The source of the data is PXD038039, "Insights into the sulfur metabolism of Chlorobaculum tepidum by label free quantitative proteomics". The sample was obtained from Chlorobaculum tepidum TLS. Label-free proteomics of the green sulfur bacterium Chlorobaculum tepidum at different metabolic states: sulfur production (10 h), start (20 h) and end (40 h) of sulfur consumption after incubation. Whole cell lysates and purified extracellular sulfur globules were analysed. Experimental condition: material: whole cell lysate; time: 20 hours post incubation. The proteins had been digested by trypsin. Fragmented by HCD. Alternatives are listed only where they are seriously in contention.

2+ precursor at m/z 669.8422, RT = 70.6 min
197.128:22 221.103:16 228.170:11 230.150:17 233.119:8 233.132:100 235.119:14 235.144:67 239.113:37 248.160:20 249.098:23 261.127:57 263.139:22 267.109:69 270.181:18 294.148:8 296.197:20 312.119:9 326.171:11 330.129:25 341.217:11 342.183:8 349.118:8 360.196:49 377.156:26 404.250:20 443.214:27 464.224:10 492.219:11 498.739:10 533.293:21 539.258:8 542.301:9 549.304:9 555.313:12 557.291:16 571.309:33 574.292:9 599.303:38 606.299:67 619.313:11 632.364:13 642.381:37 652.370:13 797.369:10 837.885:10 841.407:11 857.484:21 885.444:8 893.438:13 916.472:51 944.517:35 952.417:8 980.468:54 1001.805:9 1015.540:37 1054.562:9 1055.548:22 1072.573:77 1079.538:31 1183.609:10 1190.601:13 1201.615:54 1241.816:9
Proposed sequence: HEQSGELNGLVR
Confidence in the match: strong
Mods: none
Formula: C55H91N19O20
Source protein: Threonine--tRNA ligase (thrS, Q8KAN0)
Position in protein: 381-392
Residues whose order the peaks leave open: G5-G9, L10-R12
Fragment annotation:
ion	m/z
a2	239.113
b2-H2O	249.098
b2	267.109
int(GLV)	270.181
b3-H2O	377.156
y8	857.484
y9	944.517
b9	952.417
y10-H2O	1054.562
y10-NH3	1055.548
y10	1072.573
y11-H2O	1183.609
y11	1201.615
Looks chimeric with: M(ox)LVSNM(ox)VEGVTK, 2+, precursor 670.33. Ions: y2 248.160, b2 261.127, b3 360.196, y4 404.250, y5 533.293, y6 632.364, y8 893.438, y9 980.468, y10 1079.538